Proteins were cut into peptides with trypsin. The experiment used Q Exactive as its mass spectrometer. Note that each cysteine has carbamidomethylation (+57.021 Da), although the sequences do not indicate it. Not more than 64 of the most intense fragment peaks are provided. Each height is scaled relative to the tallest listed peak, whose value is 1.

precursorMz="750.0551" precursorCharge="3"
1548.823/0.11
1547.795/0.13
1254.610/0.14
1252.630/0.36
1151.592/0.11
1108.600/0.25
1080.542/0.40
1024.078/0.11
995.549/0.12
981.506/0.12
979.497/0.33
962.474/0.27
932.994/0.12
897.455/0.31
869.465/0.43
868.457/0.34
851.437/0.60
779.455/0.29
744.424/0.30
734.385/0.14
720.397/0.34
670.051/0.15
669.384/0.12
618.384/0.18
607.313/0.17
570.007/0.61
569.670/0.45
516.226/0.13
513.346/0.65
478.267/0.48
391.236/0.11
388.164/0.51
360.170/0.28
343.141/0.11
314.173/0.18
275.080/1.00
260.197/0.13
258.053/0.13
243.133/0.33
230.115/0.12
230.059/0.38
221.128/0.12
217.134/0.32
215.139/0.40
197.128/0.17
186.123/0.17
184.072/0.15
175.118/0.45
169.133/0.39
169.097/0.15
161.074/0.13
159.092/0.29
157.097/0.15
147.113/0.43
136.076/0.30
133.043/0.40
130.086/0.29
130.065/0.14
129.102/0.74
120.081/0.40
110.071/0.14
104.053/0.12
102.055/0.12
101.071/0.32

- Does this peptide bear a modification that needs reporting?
  No, none to report.

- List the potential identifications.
  CNIQGKPVVTATQMLESMIK
Confidence in the match: almost certain

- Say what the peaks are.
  {"275.080": "b2", "129.102": "y1-H2O", "851.437": "y7", "388.164": "b3", "478.267": "y4", "869.465": "a8", "147.113": "y1", "1080.542": "y9", "133.043": "a1", "1252.630": "y11", "720.397": "y6", "979.497": "y8", "101.071": "imm. Q", "897.455": "b8", "130.086": "y1-NH3", "360.170": "a3", "962.474": "y8-NH3", "607.313": "y5", "260.197": "y2", "258.053": "b2-NH3", "516.226": "b4", "102.055": "imm. E", "104.053": "imm. M", "391.236": "y3", "1151.592": "y10"}

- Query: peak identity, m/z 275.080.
  The ion b2 gives the peak at m/z 275.080; it corresponds to the first 2 residues (CN), charge 1+.